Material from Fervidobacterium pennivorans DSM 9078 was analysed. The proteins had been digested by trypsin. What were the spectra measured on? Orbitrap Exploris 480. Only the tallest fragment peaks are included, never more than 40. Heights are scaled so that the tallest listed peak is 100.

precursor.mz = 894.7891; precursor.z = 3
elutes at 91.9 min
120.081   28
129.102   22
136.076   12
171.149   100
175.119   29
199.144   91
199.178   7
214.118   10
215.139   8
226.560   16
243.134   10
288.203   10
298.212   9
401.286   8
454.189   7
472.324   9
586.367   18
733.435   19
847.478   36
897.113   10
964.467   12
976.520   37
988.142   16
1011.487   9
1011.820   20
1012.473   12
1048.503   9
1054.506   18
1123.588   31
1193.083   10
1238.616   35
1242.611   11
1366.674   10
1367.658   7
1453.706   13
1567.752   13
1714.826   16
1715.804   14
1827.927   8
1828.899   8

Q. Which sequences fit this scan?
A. VVVNGEEKLFNSQDFENFNALLR (confident, 99%)

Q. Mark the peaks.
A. 120.081 (immonium F), 171.149 (a2), 175.119 (y1), 199.144 (b2), 214.118 (internal VN), 288.203 (y2), 298.212 (b3), 401.286 (y3), 472.324 (y4), 586.367 (y5), 733.435 (y6), 847.478 (y7), 976.520 (y8), 1123.588 (y9), 1193.083 (y20++), 1238.616 (y10), 1242.611 (y21++), 1366.674 (y11), 1453.706 (y12), 1567.752 (y13), 1714.826 (y14)

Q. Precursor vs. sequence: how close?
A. That is an error of +0.2 ppm, since the calculated m/z is 894.7889.